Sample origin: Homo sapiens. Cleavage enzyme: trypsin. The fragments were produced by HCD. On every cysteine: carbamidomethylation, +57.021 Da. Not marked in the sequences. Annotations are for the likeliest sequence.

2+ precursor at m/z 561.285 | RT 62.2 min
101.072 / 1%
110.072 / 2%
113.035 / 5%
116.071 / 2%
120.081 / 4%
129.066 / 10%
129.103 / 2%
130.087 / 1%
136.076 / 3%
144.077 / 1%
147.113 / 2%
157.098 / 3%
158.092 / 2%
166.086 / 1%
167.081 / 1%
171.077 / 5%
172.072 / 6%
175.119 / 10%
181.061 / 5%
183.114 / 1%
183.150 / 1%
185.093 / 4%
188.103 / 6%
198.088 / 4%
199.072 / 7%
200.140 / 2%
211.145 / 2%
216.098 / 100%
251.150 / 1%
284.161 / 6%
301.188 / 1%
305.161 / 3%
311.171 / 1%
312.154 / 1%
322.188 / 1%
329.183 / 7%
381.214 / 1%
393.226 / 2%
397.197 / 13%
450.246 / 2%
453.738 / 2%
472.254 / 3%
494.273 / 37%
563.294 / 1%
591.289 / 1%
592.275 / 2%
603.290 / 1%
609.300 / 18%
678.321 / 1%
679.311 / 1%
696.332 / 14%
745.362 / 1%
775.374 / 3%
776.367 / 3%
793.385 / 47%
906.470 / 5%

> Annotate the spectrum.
[(175.119, "y1 +R"), (322.188, "y2 +F"), (393.226, "y3 +A"), (494.273, "y4 +T"), (609.300, "y5 +N(deam)"), (696.332, "y6 +S"), (793.385, "y7 +P"), (397.197, "y7++"), (906.470, "y8 +L"), (453.738, "y8++"), (216.098, "b2 +TN"), (329.183, "b3 +L"), (158.092, "y1-NH3"), (305.161, "y2-NH3"), (591.289, "y5-H2O"), (592.275, "y5-NH3"), (678.321, "y6-H2O"), (679.311, "y6-NH3"), (775.374, "y7-H2O"), (198.088, "b2-H2O"), (199.072, "b2-NH3"), (311.171, "b3-H2O"), (312.154, "b3-NH3"), (188.103, "a2"), (301.188, "a3"), (157.098, "int PS-CO"), (167.081, "int PS-H2O"), (183.150, "int LP-CO"), (185.093, "int PS"), (211.145, "int LP"), (120.081, "imm F")]

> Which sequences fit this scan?
TNLPSN(deam)TAFR (high, 99%)